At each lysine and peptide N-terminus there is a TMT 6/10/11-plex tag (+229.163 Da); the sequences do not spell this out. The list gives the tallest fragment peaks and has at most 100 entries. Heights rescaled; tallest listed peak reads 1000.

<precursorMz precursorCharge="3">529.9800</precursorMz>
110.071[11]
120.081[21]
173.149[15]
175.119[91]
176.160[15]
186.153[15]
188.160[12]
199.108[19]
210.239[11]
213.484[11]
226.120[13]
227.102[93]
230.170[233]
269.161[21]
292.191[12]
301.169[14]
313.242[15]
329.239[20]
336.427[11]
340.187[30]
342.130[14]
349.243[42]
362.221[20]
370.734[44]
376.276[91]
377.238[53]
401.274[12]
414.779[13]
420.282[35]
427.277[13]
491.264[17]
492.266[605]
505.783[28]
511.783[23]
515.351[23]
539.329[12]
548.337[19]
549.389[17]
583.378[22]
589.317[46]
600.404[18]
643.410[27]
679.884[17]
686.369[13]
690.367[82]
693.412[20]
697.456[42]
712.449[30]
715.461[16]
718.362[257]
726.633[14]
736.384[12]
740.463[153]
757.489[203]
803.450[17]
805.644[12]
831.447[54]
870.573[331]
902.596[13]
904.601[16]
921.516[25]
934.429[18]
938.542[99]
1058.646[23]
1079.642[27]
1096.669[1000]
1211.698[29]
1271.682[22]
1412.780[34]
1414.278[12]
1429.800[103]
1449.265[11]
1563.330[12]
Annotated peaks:
175.119	y1 +R
757.489	y4 +PQK
870.573	y5 +I
1096.669	y7 +PE
1211.698	y8 +D
377.238	b1 +F
492.266	b2 +D
589.317	b3 +P
718.362	b4 +E
831.447	b5 +I
515.351	y2-NH3
643.410	y3-NH3
740.463	y4-NH3
370.734	y4-NH3++
427.277	y5-NH3++
1079.642	y7-NH3
349.243	a1
690.367	a4
803.450	a5
199.108	int PE-CO
226.120	int PQ
227.102	int PE
340.187	int PEI
342.130	int DPE
583.378	int PQK
120.081	imm. F
230.170	tag ion
Top hit: FDPEIPQKR
Probability correct: 0.99
Mods: only the fixed ones; Formula: C67[13C]8H120N16[15N]2O19; Monoisotopic mass: 1586.9186 Da; Intensity explained: 77%

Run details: This sample is of Canis lupus familiaris origin. Time-resolved APEX2 proximity proteomics of ZO-1 in MDCK-II cells after a calcium switch, to follow how tight junction composition changes during belt assembly. Samples are compared with the calcium-depleted state (time zero) using TMT10plex labelling. Sample conditions: strain: MDCK-II. The protein sample was treated with trypsin for digestion. Data acquired on Orbitrap Fusion Lumos.